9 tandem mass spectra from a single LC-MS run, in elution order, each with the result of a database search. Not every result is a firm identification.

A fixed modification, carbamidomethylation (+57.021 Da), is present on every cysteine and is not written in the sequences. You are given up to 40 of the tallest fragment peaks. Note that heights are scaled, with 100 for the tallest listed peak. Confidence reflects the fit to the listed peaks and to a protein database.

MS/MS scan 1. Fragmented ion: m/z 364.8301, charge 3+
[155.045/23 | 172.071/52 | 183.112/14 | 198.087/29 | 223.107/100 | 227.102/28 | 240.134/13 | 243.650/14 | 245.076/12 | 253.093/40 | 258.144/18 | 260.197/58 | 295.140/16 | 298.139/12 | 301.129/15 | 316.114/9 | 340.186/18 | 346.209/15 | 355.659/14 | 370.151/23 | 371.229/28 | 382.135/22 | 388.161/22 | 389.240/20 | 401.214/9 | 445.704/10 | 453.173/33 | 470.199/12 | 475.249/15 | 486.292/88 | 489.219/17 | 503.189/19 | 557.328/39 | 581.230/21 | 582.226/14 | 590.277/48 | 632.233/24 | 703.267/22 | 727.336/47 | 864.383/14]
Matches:
* MPSYNHESK (0.40)
* none of these (0.60)
Interpreted peaks: y7 864.383

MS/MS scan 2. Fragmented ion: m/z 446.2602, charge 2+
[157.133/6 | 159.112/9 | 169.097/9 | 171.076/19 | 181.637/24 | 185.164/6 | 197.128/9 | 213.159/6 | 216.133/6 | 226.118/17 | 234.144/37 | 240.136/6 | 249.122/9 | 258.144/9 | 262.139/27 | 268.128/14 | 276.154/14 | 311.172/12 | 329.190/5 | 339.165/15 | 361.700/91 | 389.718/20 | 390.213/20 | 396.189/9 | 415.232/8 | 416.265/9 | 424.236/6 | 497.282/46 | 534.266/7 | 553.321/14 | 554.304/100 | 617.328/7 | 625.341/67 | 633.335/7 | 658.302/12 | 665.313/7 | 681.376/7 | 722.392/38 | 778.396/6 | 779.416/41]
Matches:
* LPQHGLAR (0.85)
* none of these (0.15)
Interpreted peaks: y4 416.265, y5 553.321, y6 681.376, y7 2+ 389.718, b5-H2O 2+ 258.144

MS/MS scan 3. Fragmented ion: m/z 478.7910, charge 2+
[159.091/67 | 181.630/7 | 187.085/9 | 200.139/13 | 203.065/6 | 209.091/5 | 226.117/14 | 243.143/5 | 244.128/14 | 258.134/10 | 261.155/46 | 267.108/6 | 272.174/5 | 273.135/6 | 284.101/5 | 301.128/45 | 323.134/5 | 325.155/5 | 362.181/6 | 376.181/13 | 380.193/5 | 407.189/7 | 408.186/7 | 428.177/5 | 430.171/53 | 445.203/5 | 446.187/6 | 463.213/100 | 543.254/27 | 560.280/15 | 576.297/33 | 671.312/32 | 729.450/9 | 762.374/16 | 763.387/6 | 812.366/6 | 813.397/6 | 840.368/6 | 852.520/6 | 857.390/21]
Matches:
* NLQEIIVK (0.45)
* none of these (0.55)
Interpreted peaks: y6 729.450, a2 200.139
Likely co-fragmented peptide: YHELQWISDNK, 3+, precursor 478.23. Ions: y2 261.155, b2 301.128, y3 376.181, b3 430.171, y4 463.213, b4 543.254, y5 576.297, b5 671.312, y6 762.374, b6 857.390

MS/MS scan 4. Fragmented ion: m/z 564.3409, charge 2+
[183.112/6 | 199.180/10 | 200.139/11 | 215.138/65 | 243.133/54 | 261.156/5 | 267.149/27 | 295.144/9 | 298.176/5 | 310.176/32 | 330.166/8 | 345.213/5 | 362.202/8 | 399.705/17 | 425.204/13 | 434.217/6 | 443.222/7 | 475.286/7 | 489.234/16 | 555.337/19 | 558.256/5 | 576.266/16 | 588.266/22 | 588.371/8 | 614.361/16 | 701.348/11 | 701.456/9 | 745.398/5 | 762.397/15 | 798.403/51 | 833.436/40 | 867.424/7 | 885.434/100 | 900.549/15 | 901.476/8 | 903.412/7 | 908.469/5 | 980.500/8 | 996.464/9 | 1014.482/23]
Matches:
* QVAQLLLTNK (0.90)
Interpreted peaks: y2 261.156, y3 362.202, y4 475.286, y5 588.371, y6 701.456, y8 900.549, a2 200.139, p-H2O 2+ 555.337

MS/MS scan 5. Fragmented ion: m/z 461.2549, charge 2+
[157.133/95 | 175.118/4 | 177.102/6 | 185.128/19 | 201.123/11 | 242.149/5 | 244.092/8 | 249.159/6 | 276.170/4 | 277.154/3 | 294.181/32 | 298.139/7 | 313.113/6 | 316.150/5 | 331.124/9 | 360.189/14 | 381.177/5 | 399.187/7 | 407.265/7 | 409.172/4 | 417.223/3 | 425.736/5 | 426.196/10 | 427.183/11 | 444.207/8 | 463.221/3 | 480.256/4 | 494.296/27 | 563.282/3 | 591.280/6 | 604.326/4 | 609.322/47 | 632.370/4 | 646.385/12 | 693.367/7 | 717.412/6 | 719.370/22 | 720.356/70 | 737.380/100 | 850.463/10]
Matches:
* ALQDSLFK (0.99)
Interpreted peaks: y2 294.181, y3 407.265, y4 494.296, y5 609.322, y6 737.380, y7 850.463, y7 2+ 425.736, b2 185.128, y2-H2O 276.170, y2-NH3 277.154, y6-H2O 719.370, y6-NH3 720.356, y6-H2O 2+ 360.189, y7-NH3 2+ 417.223, a2 157.133, internal-SL 201.123, internal-LQ 242.149, internal-QD 244.092, internal-DSL-H2O 298.139, internal-QDS-H2O 313.113, internal-DSL 316.150, internal-QDS 331.124, internal-LQDS 444.207, internal-DSLF 463.221

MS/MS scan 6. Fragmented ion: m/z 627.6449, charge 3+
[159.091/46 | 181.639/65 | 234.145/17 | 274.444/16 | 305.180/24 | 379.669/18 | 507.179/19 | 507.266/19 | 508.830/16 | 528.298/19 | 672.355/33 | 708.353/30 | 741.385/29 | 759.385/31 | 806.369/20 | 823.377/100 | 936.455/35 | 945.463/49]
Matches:
* KAEETISWLDSNTTASK (0.90)
Interpreted peaks: y2 234.145, y3 305.180, y7 708.353, y8 823.377, y9 936.455, b6 672.355, b7 759.385, b8 945.463, b7-H2O 741.385, W immonium 159.091

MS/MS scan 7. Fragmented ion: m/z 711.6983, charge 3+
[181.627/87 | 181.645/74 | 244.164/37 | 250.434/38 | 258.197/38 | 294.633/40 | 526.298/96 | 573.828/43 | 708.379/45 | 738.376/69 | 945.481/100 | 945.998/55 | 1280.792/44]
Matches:
* FPLEIRPFYTMPDPANPK (0.60)
* none of these (0.40)
Interpreted peaks: y2 244.164, y5 526.298, y7 738.376, b16 2+ 945.481

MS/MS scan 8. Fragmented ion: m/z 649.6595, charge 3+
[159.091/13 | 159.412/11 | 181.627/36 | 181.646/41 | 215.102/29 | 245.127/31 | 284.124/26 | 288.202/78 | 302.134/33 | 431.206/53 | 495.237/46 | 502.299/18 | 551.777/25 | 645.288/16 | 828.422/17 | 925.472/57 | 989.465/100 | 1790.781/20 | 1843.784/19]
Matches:
* VDSIPFWLPQM(ox)DVDIR (0.90)
Interpreted peaks: y2 288.202, y4 502.299, y8 989.465, y8 2+ 495.237, y9 2+ 551.777, b2 215.102, b3 302.134, y7-CH4SO 828.422, y8-CH4SO 925.472, b3-H2O 284.124, internal-PF 245.127, internal-PFW 431.206, W immonium 159.091

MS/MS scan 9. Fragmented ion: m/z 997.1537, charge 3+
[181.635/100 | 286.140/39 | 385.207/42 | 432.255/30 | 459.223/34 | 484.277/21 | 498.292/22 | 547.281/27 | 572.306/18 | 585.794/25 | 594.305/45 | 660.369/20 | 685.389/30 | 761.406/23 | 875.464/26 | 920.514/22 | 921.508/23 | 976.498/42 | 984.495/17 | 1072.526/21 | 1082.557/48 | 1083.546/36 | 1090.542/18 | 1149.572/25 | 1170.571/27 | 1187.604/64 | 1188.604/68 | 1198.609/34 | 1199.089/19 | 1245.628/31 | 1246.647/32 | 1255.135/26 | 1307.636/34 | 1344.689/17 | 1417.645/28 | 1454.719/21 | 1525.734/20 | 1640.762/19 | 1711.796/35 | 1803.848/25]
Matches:
* DVTFNIHGVVYVDLDDPNTNTLDSAVR (0.90)
Interpreted peaks: y4 432.255, y5 547.281, y6 660.369, y7 761.406, y8 875.464, y9 976.498, y10 1090.542, y11 1187.604, y11 2+ 594.305, y13 1417.645, b10 1082.557, b11 1245.628, b12 1344.689, y10-H2O 1072.526, y11-NH3 1170.571, y11-NH3 2+ 585.794, y22-NH3 2+ 1198.609, y23-H2O 2+ 1255.135, y11 isotope 1188.604

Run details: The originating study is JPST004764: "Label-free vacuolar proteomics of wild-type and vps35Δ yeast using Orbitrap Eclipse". Sample from Saccharomyces cerevisiae. Conditions of this sample: strain: BY4741; material: isolated vacuoles; genotype: vps35 deletion; time: stationary phase. The digesting enzyme was trypsin. Instrument: Orbitrap Eclipse (fragmentation by HCD).